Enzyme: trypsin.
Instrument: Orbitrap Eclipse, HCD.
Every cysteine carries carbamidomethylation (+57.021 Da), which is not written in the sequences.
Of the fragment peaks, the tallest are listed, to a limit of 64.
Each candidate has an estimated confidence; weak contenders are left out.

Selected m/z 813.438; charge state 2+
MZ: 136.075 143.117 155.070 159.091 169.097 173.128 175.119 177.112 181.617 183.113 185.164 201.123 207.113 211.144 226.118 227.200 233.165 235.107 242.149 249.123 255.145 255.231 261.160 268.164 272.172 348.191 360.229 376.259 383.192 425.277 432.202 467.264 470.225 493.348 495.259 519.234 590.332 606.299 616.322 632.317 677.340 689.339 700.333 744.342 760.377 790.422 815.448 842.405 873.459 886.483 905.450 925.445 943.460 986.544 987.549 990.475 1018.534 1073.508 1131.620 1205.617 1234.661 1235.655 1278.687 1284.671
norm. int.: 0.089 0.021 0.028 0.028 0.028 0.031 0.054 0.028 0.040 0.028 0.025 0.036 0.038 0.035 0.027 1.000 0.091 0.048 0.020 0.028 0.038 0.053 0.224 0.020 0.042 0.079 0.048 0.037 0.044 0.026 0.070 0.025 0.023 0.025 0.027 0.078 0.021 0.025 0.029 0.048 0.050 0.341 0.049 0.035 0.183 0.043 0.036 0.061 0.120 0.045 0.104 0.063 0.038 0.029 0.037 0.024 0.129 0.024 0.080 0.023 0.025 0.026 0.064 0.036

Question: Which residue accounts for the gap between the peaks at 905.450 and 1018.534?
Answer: The spacing comes out at 113.084. That corresponds to leucine or isoleucine (L/I), residue mass 113.084.

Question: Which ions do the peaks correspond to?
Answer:
175.119	y1 +R
606.299	y5
677.340	y6 +A
790.422	y7 +L
905.450	y8 +D
1018.534	y9 +I
1131.620	y10 +I
1278.687	y11 +F
235.107	b2 +SF
348.191	b3 +L
495.259	b4 +F
590.332	b5-H2O
207.113	a2
467.264	a4

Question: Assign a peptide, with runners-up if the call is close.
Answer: SFLFIIDLACLASR (secure, 99%)